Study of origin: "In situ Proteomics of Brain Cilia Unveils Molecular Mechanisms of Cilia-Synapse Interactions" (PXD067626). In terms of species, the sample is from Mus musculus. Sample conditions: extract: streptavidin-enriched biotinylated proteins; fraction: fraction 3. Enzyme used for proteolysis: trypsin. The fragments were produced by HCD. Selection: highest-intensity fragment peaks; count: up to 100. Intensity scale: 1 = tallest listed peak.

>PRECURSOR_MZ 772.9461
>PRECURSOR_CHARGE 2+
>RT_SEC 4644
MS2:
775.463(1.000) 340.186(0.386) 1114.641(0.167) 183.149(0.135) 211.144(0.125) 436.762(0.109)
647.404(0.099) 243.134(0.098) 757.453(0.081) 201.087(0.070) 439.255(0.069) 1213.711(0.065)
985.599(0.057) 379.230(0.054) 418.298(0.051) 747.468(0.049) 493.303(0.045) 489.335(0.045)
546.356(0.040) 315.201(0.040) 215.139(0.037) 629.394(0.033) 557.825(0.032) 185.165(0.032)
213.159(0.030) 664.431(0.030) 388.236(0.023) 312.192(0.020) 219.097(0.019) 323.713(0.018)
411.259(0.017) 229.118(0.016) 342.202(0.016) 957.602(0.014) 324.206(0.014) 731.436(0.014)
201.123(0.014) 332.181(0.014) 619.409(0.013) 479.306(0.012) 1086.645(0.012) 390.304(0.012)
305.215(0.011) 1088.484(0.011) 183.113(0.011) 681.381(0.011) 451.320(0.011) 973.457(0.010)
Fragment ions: 183.149 (int. PL-CO); 185.165 (int. VL-CO); 201.087 (y2-H2O); 201.123 (int. EV-CO); 211.144 (int. PL); 213.159 (int. VL); 215.139 (int. LE-CO); 219.097 (y2); 229.118 (int. EV); 243.134 (int. LE); 305.215 (intact tag); 332.181 (y3); 340.186 (int. PLE); 342.202 (int. LEV); 390.304 (a1); 418.298 (b1); 439.255 (int. PLEV); 489.335 (b2); 546.356 (b3); 619.409 (a4); 629.394 (b4-H2O); 647.404 (b4); 681.381 (int. PLEVLE); 747.468 (a5); 757.453 (b5-H2O); 775.463 (b5); 957.602 (a7); 985.599 (b7); 1086.645 (a8); 1114.641 (b8); 1213.711 (b9)
Leading candidate: [TMTpro]-LAGTQPLEVLEA
Reliability: 99%
Modifications: a TMTpro tag on the N-terminus
Monoisotopic mass: 1543.8782 Da
Precursor mass error: -0.4 ppm
Intensity explained: 86%
Cleavages seen: 9 of 11
Neutral mass: 1543.878 Da